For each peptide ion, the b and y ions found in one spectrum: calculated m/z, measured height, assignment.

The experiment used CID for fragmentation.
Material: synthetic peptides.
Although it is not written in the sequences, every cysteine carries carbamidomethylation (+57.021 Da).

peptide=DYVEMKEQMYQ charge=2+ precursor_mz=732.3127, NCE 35
279.098 9 b2
310.140 27 y2
378.166 12 b3
441.180 13 y3
448.197 2 b7²⁺
479.212 3 y7²⁺
507.209 19 b4
512.226 3 b8²⁺
569.239 13 y4
593.268 49 y9²⁺
638.249 25 b5
659.278 88 b10²⁺
674.799 48 y10²⁺
698.281 12 y5
766.344 6 b6
826.376 30 y6
895.387 13 b7
957.417 26 y7
1023.445 34 b8
1086.459 23 y8
1154.486 49 b9
1185.528 11 y9
1317.549 100 b10
1348.591 2 y10

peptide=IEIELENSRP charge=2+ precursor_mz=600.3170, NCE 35
243.134 18 b2
272.172 7 y2
356.218 8 b3
358.190 8 y6²⁺
359.204 6 y3
473.247 15 y4
479.254 7 y8²⁺
485.261 11 b4
542.785 100 b9²⁺
543.775 1 y9²⁺
715.373 15 y6
727.387 6 b6
841.430 1 b7
844.416 9 y7
928.462 5 b8
957.500 24 y8
1084.563 49 b9

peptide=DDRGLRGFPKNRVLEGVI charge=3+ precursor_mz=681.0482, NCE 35
194.085 1 b3²⁺
222.596 1 b4²⁺
231.061 2 b2
231.170 2 y2
279.138 1 b5²⁺
288.192 1 y3
357.188 12 b6²⁺
385.699 6 b7²⁺
387.162 6 b3
393.248 2 y7²⁺
417.234 2 y4
444.184 2 b4
459.233 10 b8²⁺
507.759 4 b9²⁺
514.317 5 y9²⁺
530.318 4 y5
557.268 9 b5
562.843 7 y10²⁺
571.807 14 b10²⁺
628.828 100 b11²⁺
664.888 8 y12²⁺
706.879 4 b12²⁺
713.369 6 b6
742.938 5 y13²⁺
756.413 6 b13²⁺
770.390 5 b7
785.488 13 y7
799.480 8 y14²⁺
827.991 55 y15²⁺
877.476 9 b15²⁺
899.531 13 y8
905.987 5 b16²⁺
917.459 4 b8
955.521 14 b17²⁺
963.555 1 y17²⁺
1014.512 2 b9
1027.626 4 y9
1124.679 17 y10
1142.607 1 b10
1256.649 1 b11
1271.747 3 y11
1328.769 8 y12
1511.819 1 b13
1811.076 1 y16